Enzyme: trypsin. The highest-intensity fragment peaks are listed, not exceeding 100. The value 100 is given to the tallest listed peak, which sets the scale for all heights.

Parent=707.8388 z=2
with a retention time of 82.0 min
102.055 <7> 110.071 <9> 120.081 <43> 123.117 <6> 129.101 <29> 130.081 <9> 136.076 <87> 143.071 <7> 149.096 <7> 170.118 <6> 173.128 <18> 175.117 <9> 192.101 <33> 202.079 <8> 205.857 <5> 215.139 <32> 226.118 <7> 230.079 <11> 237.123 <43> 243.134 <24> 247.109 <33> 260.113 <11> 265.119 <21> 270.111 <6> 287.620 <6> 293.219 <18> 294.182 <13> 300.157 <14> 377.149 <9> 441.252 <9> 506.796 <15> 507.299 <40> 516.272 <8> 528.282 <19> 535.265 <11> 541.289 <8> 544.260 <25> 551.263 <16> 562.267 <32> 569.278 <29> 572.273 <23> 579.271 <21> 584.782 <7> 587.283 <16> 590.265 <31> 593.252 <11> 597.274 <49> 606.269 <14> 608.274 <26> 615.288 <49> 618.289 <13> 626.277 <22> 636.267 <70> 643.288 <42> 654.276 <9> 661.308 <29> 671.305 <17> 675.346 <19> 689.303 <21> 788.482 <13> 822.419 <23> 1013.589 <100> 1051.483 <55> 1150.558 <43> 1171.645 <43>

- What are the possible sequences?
  YTVNDFFSFFK (confidence 0.99)

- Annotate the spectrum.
  - F immonium, 120.081
- y1-H2O, 129.101
- Y immonium, 136.076
- a2, 237.123
- b2-H2O, 247.109
- b2, 265.119
- y2, 294.182
- int(NDF), 377.149
- y3, 441.252
- y4, 528.282
- b5, 593.252
- y5, 675.346
- y6, 822.419
- y8, 1051.483
- y9, 1150.558